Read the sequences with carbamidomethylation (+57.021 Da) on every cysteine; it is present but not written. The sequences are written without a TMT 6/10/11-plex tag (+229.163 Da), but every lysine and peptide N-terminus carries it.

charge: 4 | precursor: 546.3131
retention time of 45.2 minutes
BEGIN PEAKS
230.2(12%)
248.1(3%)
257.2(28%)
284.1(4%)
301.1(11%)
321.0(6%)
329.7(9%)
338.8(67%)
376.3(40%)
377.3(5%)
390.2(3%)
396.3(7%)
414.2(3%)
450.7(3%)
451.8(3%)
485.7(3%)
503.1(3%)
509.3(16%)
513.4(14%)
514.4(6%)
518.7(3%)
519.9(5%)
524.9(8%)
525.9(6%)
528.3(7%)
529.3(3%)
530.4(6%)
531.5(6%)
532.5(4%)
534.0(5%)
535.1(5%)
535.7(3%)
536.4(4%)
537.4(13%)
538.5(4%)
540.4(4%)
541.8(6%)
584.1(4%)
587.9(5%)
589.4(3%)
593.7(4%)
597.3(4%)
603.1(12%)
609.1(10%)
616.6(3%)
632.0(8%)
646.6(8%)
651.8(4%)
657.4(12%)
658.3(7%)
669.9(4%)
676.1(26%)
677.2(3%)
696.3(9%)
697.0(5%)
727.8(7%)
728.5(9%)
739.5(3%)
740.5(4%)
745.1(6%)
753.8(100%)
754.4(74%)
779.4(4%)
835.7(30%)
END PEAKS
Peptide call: AINEAYKE[Methyl]DYHK [likely, 80%] or AINEAYKED[Methyl]YHK [unlikely, 5%] or something unlisted [unlikely, 15%]
Observed mass: 2181.223 Da
Peak annotations, assuming the first: {"y2^2": 257.2, "b1": 301.1, "y3^2": 338.8, "y1": 376.3, "y1 iso1": 377.3, "b2": 414.2, "y8^3": 509.3, "y2": 513.4, "y2 iso1": 514.4, "b3": 528.3, "b3 iso1": 529.3, "b11^3": 603.1, "b4": 657.4, "b4 iso1": 658.3, "b8^2": 696.3, "b9^2": 753.8, "b10^2": 835.7}

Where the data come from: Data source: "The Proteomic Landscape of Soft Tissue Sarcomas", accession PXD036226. Sample species: Homo sapiens. Experimental condition: material: formalin-fixed paraffin-embedded tumour tissue; clinical group: soft tissue sarcoma; mixed: 10 sarcoma patient samples plus pooled reference; fraction: high-pH fraction 05. Peptides were produced with trypsin as the protease. Run on Orbitrap Fusion Lumos, fragmented with CID. MS2 resolution: low (0.5 m/z tolerance).